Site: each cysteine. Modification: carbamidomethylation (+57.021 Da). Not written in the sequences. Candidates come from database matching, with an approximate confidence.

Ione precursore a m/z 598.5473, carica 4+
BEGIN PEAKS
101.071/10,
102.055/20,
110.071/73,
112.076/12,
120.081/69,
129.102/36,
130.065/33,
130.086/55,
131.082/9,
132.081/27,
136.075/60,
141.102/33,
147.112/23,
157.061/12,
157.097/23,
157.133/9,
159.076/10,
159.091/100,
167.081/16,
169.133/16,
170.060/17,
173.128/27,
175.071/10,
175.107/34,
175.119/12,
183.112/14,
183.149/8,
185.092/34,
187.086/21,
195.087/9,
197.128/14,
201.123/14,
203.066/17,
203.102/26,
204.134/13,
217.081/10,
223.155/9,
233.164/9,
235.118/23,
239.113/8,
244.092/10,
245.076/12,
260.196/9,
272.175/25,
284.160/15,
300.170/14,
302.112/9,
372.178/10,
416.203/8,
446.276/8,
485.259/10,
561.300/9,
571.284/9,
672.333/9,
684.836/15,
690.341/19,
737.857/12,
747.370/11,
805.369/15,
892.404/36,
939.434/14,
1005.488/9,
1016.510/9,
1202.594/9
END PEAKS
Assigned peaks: immonium E (102.055); immonium H (110.071); y1-H2O (129.102); y1-NH3 (130.086); y1 (147.112); immonium W (159.091); a2 (175.107); b2-H2O (185.092); b2 (203.102); y2 (260.196); b3-H2O (284.160); int(PHH) (372.178); y3 (446.276); int(PHHI) (485.259); y4 (561.300); y5-H2O (672.333); b12-H2O²⁺ (684.836); y5 (690.341); y6 (805.369); y7 (892.404); y8 (1005.488); b9 (1016.510); b10 (1202.594)
Putative IDs: {"TTVTEPHHIWPSLSDEDWIK": "99%"}
Modified residues: none; Calculated monoisotopic mass: 2390.1543 Da; Precursor neutral mass: 2390.160 Da

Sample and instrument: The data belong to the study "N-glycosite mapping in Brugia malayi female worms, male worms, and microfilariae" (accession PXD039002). The biological source of the sample is Brugia malayi. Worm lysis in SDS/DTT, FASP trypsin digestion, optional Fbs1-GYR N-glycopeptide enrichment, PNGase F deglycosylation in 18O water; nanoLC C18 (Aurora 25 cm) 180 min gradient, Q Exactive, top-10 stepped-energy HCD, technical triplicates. Experimental condition: material: microfilariae; time: microfilariae; treatment: PNGase F deglycosylation in 18O water; extract: total tryptic peptides (no enrichment). Digestion protease: trypsin. Instrument and fragmentation method: Q Exactive, HCD.